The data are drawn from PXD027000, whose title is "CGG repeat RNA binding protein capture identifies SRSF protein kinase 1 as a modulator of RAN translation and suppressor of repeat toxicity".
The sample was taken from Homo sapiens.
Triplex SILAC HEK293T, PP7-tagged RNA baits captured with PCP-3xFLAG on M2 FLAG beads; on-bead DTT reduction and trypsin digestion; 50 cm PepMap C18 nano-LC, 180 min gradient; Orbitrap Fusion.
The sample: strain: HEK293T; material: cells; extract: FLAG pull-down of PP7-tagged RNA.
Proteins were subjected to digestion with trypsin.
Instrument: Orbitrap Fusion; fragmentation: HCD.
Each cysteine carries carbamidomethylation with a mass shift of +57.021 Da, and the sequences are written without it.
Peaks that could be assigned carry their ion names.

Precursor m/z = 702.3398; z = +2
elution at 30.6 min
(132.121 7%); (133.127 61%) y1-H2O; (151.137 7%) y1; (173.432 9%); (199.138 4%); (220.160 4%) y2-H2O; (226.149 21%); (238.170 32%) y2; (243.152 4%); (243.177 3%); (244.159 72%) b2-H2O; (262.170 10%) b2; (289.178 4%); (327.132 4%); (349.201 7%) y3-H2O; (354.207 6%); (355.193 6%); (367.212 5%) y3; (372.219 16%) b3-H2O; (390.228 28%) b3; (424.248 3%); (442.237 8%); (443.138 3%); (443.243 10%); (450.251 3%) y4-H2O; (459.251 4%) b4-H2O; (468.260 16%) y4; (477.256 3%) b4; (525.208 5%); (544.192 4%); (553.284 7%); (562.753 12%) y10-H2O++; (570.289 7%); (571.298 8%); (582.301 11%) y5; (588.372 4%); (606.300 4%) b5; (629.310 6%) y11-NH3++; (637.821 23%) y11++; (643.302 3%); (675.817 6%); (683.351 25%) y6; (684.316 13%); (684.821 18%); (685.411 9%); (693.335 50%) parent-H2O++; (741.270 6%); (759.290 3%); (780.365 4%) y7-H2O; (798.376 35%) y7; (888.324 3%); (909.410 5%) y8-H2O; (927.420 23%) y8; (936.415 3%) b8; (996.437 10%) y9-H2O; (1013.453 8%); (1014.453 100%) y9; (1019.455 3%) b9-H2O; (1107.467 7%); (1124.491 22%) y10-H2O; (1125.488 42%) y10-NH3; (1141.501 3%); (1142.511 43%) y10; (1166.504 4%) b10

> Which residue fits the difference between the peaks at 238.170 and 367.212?
That is a gap of 129.042, so it matches glutamate (E) (residue mass 129.043).

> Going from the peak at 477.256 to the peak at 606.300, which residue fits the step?
Delta = 129.044; match: glutamate (E) (residue mass 129.043).

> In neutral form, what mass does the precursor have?
First m/z − 1.00728, then × 2: 1402.665 Da.

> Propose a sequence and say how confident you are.
EK(+4)QSEDTNTESK(+4), probability 99%

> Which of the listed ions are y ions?
y1, y2, y3, y4, y5, y6, y7, y8, y9, y10 and y11.

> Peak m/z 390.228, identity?
The peak at m/z 390.228 is b3: the first 3 residues (EKQ), charge 1+.